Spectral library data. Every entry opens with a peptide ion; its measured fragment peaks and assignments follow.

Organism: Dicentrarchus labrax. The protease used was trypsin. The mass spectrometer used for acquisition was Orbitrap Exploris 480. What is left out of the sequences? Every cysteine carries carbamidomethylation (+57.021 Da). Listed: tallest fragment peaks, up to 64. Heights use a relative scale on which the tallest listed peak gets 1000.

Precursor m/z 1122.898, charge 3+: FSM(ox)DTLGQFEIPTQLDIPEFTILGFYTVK
120.081 482 "immonium F"
126.055 174
129.102 498 "y1-H2O"
130.086 82 "y1-NH3"
136.076 363 "immonium Y"
138.055 490
147.113 162 "y1"
159.092 99
168.066 208
171.113 76
175.119 127
183.149 129
184.074 734
186.075 115
199.108 159
200.139 80
204.087 352
211.144 134
221.191 315
227.103 252
274.091 207
309.157 145 "PTQ-H2O internal"
327.168 239 "PTQ internal"
347.231 77 "y3"
357.174 116 "QLD internal"
366.136 120
374.170 95 "PEF internal"
440.252 111 "IPTQ internal"
510.291 81 "y4"
537.267 97
538.262 77
555.279 642 "PTQLD internal"
668.365 200 "PTQLDI internal"
693.297 82 "b6-H2O"
707.883 141 "y12++"
711.308 74 "b6"
714.384 273 "y6"
722.331 75
827.471 183 "y7"
896.368 139 "b8"
920.491 76
940.549 88 "y8"
941.523 104
1034.547 163
1035.535 154
1041.585 148 "y9"
1098.598 86
1104.592 88
1124.506 224
1147.618 82
1172.485 130 "b10"
1173.516 77
1179.672 84
1188.664 192 "y10"
1212.664 82
1267.588 129 "b11-H2O"
1285.575 176 "b11"
1318.696 81
1390.734 100
1405.751 85
1414.768 1000 "y12"
1430.758 76
1528.847 90
1642.882 102 "y14"
Certainty: very high, 99%

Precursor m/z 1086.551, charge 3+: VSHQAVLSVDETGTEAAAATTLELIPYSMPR
129.102 88
138.055 199
147.113 72
168.066 93
187.144 159
204.086 115
215.139 213
270.146 55
272.172 105 "y2"
294.182 59
315.204 59
316.186 58 "TTL internal"
367.200 63
372.226 168
385.209 132
403.217 81 "y3"
466.267 83
482.245 86
484.277 99
523.263 71 "b5"
535.290 101
606.322 89
622.334 147 "b6"
735.414 128 "b7"
750.361 1000 "y6"
804.401 107
812.890 60 "b16++"
822.409 115
848.915 63
863.444 309 "y7"
884.435 74
891.443 67
903.515 64
909.432 284
959.432 71
976.527 212 "y8"
1002.491 61
1011.487 55 "b21-H2O++"
1056.500 342
1074.461 123
1088.520 62
1105.573 274 "y9"
1145.495 113
1165.588 58 "b11"
1169.578 134
1218.657 183 "y10"
1232.527 231
1265.646 87
1283.632 224
1284.615 66
1319.699 133 "y11"
1345.589 61
1420.752 164 "y12"
1430.696 177
1431.682 60
1491.786 109 "y13"
1502.670 57
1545.729 282
1562.841 69 "y14"
1656.768 125
1673.782 364
1674.731 93
1772.859 67
1859.917 59
Certainty: very high, 99%

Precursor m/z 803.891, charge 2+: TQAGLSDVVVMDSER
120.080 213
129.065 53 "AG internal"
129.102 495
130.064 54
130.086 75
133.043 116
136.076 494
138.054 162
147.113 118
159.092 198
173.092 84
173.129 69
175.119 233 "y1"
178.052 121
195.075 203
202.118 97 "a2"
210.025 53
212.102 100 "b2-H2O"
230.086 54
230.113 956 "b2"
242.150 74 "AGL internal"
301.151 212 "b3"
302.113 78
320.123 80
323.135 62
325.187 84
333.192 422
340.161 59 "b4-H2O"
341.146 108 "b4-NH3"
358.173 125 "b4"
373.148 282
391.201 233
392.196 52
432.258 65
442.241 74
443.256 94
444.216 134
471.253 60 "b5"
472.220 109
491.182 54
492.179 86
506.220 111 "y4"
513.280 52
627.354 71
630.302 111
637.260 237 "y5"
658.291 55
676.295 54
736.327 433 "y6"
744.359 66 "y14-H2O++"
785.360 86
786.386 142
835.397 509 "y7"
934.464 315 "y8"
1049.491 340 "y9"
1059.021 84
1119.519 55
1129.517 54
1136.524 1000 "y10"
1150.570 70
1165.583 52
1249.606 155 "y11"
1306.631 556 "y12"
1377.667 901 "y13"
Certainty: very high, 99%

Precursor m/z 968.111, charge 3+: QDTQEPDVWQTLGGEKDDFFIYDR
120.081 229 "immonium F"
129.102 201
136.076 347 "immonium Y"
138.055 249
147.113 129
155.082 128
159.092 173 "immonium W"
168.066 112
175.119 313 "y1"
204.086 157
213.086 136 "PD internal"
226.082 97 "b2-H2O"
227.067 100 "b2-NH3"
230.114 213 "TQ internal"
240.098 119 "QE-H2O internal"
244.092 221 "b2"
258.109 208 "QE internal"
284.124 116
312.154 144 "PDV internal"
327.130 193 "b3-H2O"
328.117 110 "b3-NH3"
345.139 181 "b3"
359.155 120 "TQE internal"
438.161 142
453.209 102 "y3"
456.170 115 "b4-NH3"
466.241 191
577.257 130
581.270 136
584.228 145 "b5-H2O"
585.213 193 "b5-NH3"
626.295 98 "PDVWQ internal"
690.345 106
694.355 100
823.402 127
838.398 160 "y14++"
860.428 150 "y6"
956.440 102
962.119 147 "parent-H2O+++"
962.438 294 "parent-NH3+++"
983.425 338
995.473 243 "y16++"
1045.506 141
1090.478 123 "y8"
1091.497 107
1102.521 101 "y18++"
1142.544 138 "y19-NH3++"
1146.488 1000
1151.048 721 "y19++"
1175.545 156
1215.572 114 "y20++"
1216.588 118
1218.583 100 "y9"
1245.558 609
1271.590 102
1347.659 141
1358.651 475
1404.632 112 "y11"
1461.668 335 "y12"
1505.711 252
1506.696 182
1574.745 165 "y13"
1575.772 114
1675.820 184 "y14"
Certainty: very high, 99%

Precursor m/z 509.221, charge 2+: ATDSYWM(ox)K
120.081 79
127.087 65
129.102 326 "y1-H2O"
130.086 99 "y1-NH3"
136.076 247 "immonium Y"
143.118 61
145.097 240 "a2"
147.113 166 "y1"
155.081 96 "b2-H2O"
159.092 74 "immonium W"
173.092 160 "b2"
175.119 254
185.164 76
189.087 49
197.128 64
199.072 42
203.102 62
215.139 214
217.081 85
237.123 1000
243.133 66
244.166 77
249.100 51
249.159 63
262.118 68
263.121 74
265.118 276
268.159 276
294.148 81 "y2"
331.197 52
338.215 58
348.211 65
378.201 42
392.215 89
452.224 49
475.253 79
480.228 100 "y3"
483.767 44
487.741 208
488.981 54
500.228 47
500.731 53
518.276 60
533.295 76
539.253 117
560.301 73
561.309 96
574.322 126
575.319 42
582.831 59
633.350 116
638.316 180
643.286 44 "y4"
659.364 56
660.377 138
666.319 69
687.401 224
730.321 83 "y5"
741.397 158
751.404 297
753.399 65
773.462 106
781.359 128
845.350 116 "y6"
Certainty: very high, 99%

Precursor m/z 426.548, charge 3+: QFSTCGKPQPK
120.081 690 "immonium F"
129.066 64
129.102 772 "y1-H2O"
130.086 80 "y1-NH3"
133.043 194 "immonium C(cam)"
143.082 114
147.113 194 "y1"
161.093 152 "ST-CO internal"
171.077 69 "ST-H2O internal"
175.120 74
186.092 104
186.124 166 "GK internal"
188.103 42
189.086 114 "ST internal"
197.129 74
207.113 42
216.099 95
226.119 183 "PQ internal"
226.155 133 "y2-H2O"
230.129 143
231.113 1000
235.144 48 "y4++"
244.166 667 "y2"
248.138 86 "a2"
258.124 84 "b2-H2O"
259.107 96 "b2-NH3"
262.086 57 "TC internal"
274.634 63
327.701 68 "y6++"
331.106 45
338.182 129
345.155 46 "b3-H2O"
346.154 80 "CGK internal"
383.167 161
407.716 456 "y7++"
409.205 50
414.872 53
420.546 549 "parent-H2O+++"
429.179 45
437.254 126
446.203 64 "b4-H2O"
449.234 46 "y8-H2O++"
458.241 324 "y8++"
463.231 44
469.278 568 "y4"
475.230 127
484.242 48
492.752 54 "y9-H2O++"
500.220 128
501.756 687 "y9++"
508.286 161
566.273 52 "b10++"
571.268 64
575.294 53 "y10++"
593.274 93
597.374 60 "y5"
619.325 43
636.348 221
654.395 285 "y6"
663.256 129 "b6-H2O"
678.369 58
706.363 54
759.346 58
814.423 290 "y7"
Certainty: very high, 99%